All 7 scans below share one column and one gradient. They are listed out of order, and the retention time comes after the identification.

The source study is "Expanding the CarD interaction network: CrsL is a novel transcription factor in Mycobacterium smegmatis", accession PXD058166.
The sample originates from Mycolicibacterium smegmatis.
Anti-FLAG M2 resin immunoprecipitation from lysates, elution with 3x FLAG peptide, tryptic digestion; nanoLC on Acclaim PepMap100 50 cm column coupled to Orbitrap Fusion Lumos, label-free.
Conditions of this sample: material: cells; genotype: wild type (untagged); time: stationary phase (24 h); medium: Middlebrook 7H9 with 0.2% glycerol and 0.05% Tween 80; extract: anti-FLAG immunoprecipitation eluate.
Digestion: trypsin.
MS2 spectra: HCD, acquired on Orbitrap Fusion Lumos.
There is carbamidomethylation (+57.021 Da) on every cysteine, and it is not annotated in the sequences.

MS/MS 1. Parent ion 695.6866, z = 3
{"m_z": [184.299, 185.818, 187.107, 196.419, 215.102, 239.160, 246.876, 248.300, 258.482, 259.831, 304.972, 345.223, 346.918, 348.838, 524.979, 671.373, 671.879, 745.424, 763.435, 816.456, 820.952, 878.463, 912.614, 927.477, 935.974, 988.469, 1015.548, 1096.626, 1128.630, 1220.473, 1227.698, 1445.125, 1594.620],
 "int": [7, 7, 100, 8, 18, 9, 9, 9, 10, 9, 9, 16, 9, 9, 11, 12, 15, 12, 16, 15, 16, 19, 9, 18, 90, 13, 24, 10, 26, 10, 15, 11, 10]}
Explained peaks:
| m/z | ion |
|---|---|
| 345.223 | y3 |
| 816.456 | y7 |
| 1015.548 | y9 |
| 1128.630 | y10 |
| 1227.698 | y11 |
| 671.373 | y12²⁺ |
| 763.435 | y14²⁺ |
| 820.952 | y15²⁺ |
| 878.463 | y16²⁺ |
| 935.974 | y17²⁺ |
| 215.102 | b2 |
| 927.477 | y8-NH3 |
| 187.107 | a2 |
| 671.879 | y12²⁺ 13C |
Candidate: DVDDDALNVLAQKVEDAVR
Probability correct: 99%
Alternative assignments: none in contention
Eluted at 70.2 min

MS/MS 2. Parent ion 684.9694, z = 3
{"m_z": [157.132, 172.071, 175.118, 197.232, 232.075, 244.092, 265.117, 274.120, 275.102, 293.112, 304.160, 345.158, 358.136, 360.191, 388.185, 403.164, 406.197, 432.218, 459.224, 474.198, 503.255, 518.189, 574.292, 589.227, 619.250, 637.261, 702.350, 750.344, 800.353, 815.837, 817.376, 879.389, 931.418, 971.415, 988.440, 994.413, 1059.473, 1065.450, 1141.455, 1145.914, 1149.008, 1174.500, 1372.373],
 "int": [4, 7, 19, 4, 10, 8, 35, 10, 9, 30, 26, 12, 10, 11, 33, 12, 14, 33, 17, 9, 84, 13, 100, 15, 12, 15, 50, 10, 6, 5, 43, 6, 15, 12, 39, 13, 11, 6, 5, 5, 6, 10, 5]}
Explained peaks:
| m/z | ion |
|---|---|
| 175.118 | y1 |
| 304.160 | y2 |
| 432.218 | y3 |
| 503.255 | y4 |
| 574.292 | y5 |
| 702.350 | y6 |
| 817.376 | y7 |
| 931.418 | y8 |
| 988.440 | y9 |
| 1059.473 | y10 |
| 1174.500 | y11 |
| 293.112 | b2 |
| 406.197 | b3 |
| 637.261 | b5 |
| 750.344 | b6 |
| 879.389 | b7 |
| 994.413 | b8 |
| 1065.450 | b9 |
| 800.353 | y7-NH3 |
| 971.415 | y9-NH3 |
| 815.837 | y15-NH3²⁺ |
| 275.102 | b2-H2O |
| 388.185 | b3-H2O |
| 459.224 | b4-H2O |
| 619.250 | b5-H2O |
| 265.117 | a2 |
| 172.071 | int(GN) |
| 232.075 | int(AC) |
| 244.092 | int(DQ) |
| 274.120 | int(CL) |
| 345.158 | int(IAC) |
| 358.136 | int(NDQ) |
| 403.164 | int(CLE) |
| 474.198 | int(ACLE) |
| 518.189 | int(CLED) |
Candidate: EYIACLEDAGNDQAAQER
Probability correct: 99%
Alternative assignments: none in contention
Eluted at 35.4 min

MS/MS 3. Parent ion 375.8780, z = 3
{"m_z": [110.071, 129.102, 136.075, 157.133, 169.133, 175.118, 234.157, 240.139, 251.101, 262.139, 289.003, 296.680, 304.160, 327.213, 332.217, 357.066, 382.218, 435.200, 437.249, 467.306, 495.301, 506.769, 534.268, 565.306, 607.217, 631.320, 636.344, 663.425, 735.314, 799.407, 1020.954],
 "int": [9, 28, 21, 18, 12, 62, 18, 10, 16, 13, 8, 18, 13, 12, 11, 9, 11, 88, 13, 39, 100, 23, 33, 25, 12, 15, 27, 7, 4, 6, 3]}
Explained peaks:
| m/z | ion |
|---|---|
| 175.118 | y1 |
| 304.160 | y2 |
| 435.200 | y3 |
| 534.268 | y4 |
| 631.320 | y5 |
| 799.407 | y7 |
| 506.769 | y9²⁺ |
| 327.213 | b3 |
| 495.301 | b5 |
| 296.680 | b6²⁺ |
| 467.306 | a5 |
| 382.218 | int(GRPA) |
Candidate: LGRPAPVMER
Probability correct: 99%
Alternative assignments: none in contention
Eluted at 14.5 min

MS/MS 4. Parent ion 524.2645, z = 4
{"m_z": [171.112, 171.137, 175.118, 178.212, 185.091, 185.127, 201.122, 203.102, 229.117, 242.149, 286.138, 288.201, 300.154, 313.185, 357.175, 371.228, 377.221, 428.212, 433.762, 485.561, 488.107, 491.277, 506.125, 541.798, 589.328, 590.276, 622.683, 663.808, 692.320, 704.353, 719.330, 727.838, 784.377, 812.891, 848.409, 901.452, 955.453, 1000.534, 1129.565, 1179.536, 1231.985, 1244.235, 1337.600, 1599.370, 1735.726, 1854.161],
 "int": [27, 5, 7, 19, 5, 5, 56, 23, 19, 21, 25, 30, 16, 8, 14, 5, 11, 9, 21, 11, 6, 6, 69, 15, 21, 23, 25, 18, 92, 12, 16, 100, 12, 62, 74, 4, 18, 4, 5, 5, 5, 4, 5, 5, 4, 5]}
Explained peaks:
| m/z | ion |
|---|---|
| 175.118 | y1 |
| 288.201 | y2 |
| 589.328 | y5 |
| 704.353 | y6 |
| 955.453 | y8 |
| 1179.536 | y10 |
| 590.276 | y10²⁺ |
| 663.808 | y11²⁺ |
| 692.320 | y12²⁺ |
| 727.838 | y13²⁺ |
| 485.561 | y13³⁺ |
| 784.377 | y14²⁺ |
| 812.891 | y15²⁺ |
| 848.409 | y16²⁺ |
| 171.112 | b2 |
| 286.138 | b3 |
| 719.330 | y13-NH3²⁺ |
| 185.127 | int(IA) |
| 201.122 | int(DI-CO) |
| 229.117 | int(DI) |
| 242.149 | int(IAG) |
| 300.154 | int(ADI) |
| 313.185 | int(AGLA) |
| 357.175 | int(DIAG) |
Candidate: VADIAGLAGFSHNHDATEIR
Probability correct: 99%
Alternative assignments: none in contention
Eluted at 36.1 min

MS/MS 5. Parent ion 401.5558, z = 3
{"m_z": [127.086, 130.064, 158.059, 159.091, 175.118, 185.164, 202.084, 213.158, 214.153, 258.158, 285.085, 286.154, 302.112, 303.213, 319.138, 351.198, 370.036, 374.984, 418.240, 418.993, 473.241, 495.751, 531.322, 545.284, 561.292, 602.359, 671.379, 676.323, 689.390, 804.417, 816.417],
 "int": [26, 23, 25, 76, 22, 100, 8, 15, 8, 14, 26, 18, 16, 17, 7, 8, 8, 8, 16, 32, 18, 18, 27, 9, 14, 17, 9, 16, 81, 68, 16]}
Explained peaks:
| m/z | ion |
|---|---|
| 303.213 | y2 |
| 418.240 | y3 |
| 531.322 | y4 |
| 602.359 | y5 |
| 689.390 | y6 |
| 804.417 | y7 |
| 495.751 | y8²⁺ |
| 545.284 | y9²⁺ |
| 213.158 | b2 |
| 671.379 | y6-H2O |
| 185.164 | a2 |
| 258.158 | int(VW-CO) |
| 286.154 | int(VW) |
| 302.112 | int(WD) |
| 159.091 | imm. W |
Candidate: IVWDSALDRK
Probability correct: 99%
Alternative assignments: none in contention
Eluted at 30.5 min

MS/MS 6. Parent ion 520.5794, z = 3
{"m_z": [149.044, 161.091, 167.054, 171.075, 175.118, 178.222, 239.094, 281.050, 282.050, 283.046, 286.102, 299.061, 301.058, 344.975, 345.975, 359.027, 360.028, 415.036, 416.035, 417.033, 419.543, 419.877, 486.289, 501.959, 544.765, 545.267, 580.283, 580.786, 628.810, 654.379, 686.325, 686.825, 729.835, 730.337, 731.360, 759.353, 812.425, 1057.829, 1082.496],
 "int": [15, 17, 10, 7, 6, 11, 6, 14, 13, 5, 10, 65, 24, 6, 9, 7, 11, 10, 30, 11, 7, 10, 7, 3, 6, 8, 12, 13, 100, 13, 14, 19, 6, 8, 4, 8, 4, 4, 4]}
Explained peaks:
| m/z | ion |
|---|---|
| 175.118 | y1 |
| 544.765 | y8²⁺ |
| 580.283 | y9²⁺ |
| 628.810 | y10²⁺ |
| 419.543 | y10³⁺ |
| 686.325 | y11²⁺ |
| 729.835 | y12²⁺ |
| 171.075 | b2-H2O |
| 286.102 | b3-H2O |
| 161.091 | a2 |
| 419.877 | y10³⁺ 13C |
| 580.786 | y9²⁺ 13C |
| 686.825 | y11²⁺ 13C |
| 730.337 | y12²⁺ 13C |
Candidate: TSDPAANDRFYFR
Probability correct: 99%
Alternative assignments: none in contention
Eluted at 29.8 min

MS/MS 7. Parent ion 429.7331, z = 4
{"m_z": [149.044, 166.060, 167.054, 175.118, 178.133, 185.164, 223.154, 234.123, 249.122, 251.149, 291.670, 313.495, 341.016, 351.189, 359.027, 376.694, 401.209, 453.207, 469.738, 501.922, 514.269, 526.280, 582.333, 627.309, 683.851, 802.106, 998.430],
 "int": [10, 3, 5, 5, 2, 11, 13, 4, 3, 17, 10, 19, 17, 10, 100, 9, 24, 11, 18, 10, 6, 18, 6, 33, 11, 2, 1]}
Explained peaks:
| m/z | ion |
|---|---|
| 175.118 | y1 |
| 514.269 | y4 |
| 401.209 | y6²⁺ |
| 469.738 | y7²⁺ |
| 313.495 | y7³⁺ |
| 526.280 | y8²⁺ |
| 351.189 | y8³⁺ |
| 627.309 | y10²⁺ |
| 683.851 | y11²⁺ |
| 501.922 | y12³⁺ |
| 376.694 | y12⁴⁺ |
| 185.164 | a2 |
| 223.154 | int(LH-CO) |
| 251.149 | int(LH) |
| 453.207 | int(HISD) |
Candidate: VLHISDLHMRPNQR
Probability correct: 99%
Alternative assignments: none in contention
Eluted at 21.7 min